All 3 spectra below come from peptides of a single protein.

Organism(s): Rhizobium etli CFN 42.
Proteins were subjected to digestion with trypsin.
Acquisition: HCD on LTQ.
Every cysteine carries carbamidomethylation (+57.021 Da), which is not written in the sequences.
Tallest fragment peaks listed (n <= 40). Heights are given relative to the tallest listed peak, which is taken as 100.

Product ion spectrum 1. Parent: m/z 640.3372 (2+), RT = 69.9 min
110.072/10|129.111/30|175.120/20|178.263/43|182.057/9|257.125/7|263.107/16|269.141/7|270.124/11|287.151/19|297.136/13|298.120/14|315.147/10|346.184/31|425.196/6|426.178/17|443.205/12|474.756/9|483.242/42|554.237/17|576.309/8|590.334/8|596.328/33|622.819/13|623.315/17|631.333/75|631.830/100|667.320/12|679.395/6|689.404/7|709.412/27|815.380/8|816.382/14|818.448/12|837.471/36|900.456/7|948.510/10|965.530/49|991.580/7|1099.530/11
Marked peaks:
  110.072 immonium H
  175.120 y1
  257.125 int(QQ)
  287.151 a2
  297.136 b2-H2O
  298.120 b2-NH3
  315.147 b2
  346.184 y3
  425.196 b3-H2O
  426.178 b3-NH3
  443.205 b3
  474.756 y8-NH3^2+
  483.242 y4
  554.237 b4-NH3
  576.309 y9^2+
  596.328 y5
  631.333 parent-H2O^2+
  631.830 parent-NH3^2+
  667.320 b5-NH3
  709.412 y6
  837.471 y7
  948.510 y8-NH3
  965.530 y8
Sequences that fit: {"QWQQLLHGNR": 0.99}

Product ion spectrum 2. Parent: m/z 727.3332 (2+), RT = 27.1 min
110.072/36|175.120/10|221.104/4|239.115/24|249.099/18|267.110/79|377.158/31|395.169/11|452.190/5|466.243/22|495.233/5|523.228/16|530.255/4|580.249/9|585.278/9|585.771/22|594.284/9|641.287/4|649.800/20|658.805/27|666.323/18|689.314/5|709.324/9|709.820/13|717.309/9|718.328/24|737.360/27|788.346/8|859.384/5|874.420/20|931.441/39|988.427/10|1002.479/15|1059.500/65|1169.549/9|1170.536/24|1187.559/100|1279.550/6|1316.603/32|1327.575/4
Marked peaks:
  110.072 immonium H
  175.120 y1
  239.115 a2
  249.099 b2-H2O
  267.110 b2
  377.158 b3-H2O
  395.169 b3
  452.190 b4
  466.243 y4
  495.233 a5
  523.228 b5
  530.255 y11^2+
  580.249 b6
  585.278 y12-H2O^2+
  585.771 y12-NH3^2+
  594.284 y12^2+
  649.800 y13-H2O^2+
  658.805 y13^2+
  666.323 y6
  689.314 a7
  717.309 b7
  718.328 parent-H2O^2+
  737.360 y7
  788.346 b8
  859.384 b9
  874.420 y8
  931.441 y9
  988.427 b10
  1002.479 y10
  1059.500 y11
  1169.549 y12-H2O
  1170.536 y12-NH3
  1187.559 y12
  1279.550 b13
  1316.603 y13
Sequences that fit: {"HEQGAGHAAEGYAR": 0.99}

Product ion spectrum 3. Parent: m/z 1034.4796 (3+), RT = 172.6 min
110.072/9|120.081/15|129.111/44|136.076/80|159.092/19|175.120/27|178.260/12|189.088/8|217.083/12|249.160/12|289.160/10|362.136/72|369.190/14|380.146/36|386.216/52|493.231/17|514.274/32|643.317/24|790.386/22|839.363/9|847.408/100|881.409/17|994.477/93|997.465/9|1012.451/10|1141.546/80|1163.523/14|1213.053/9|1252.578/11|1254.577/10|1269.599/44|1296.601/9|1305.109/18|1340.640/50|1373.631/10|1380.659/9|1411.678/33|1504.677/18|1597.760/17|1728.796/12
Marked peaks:
  110.072 immonium H
  120.081 immonium F
  136.076 immonium Y
  159.092 immonium W
  175.120 y1
  189.088 a2
  217.083 b2
  289.160 y2
  362.136 b3-H2O
  369.190 y3-NH3
  380.146 b3
  386.216 y3
  493.231 b4
  514.274 y4
  643.317 y5
  790.386 y6
  847.408 y7
  881.409 b15^2+
  994.477 y8
  997.465 y16^2+
  1141.546 y9
  1252.578 y10-NH3
  1254.577 y21^2+
  1269.599 y10
  1296.601 y22-NH3^2+
  1305.109 y22^2+
  1340.640 y11
  1373.631 b12
  1411.678 y12
  1504.677 b13
  1597.760 y13
  1728.796 y14
Sequences that fit: {"DTYITTEVGQHQMWAAQFFGFEQPNR": 0.99}

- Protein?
  Acetolactate synthase (ilvI, Q2K6H7).

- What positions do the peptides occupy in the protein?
  HEQGAGHAAEGYAR (47-60), DTYITTEVGQHQMWAAQFFGFEQPNR (387-412), QWQQLLHGNR (482-491).

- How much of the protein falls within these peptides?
  They cover 9% of the protein, 50 of its 585 residues.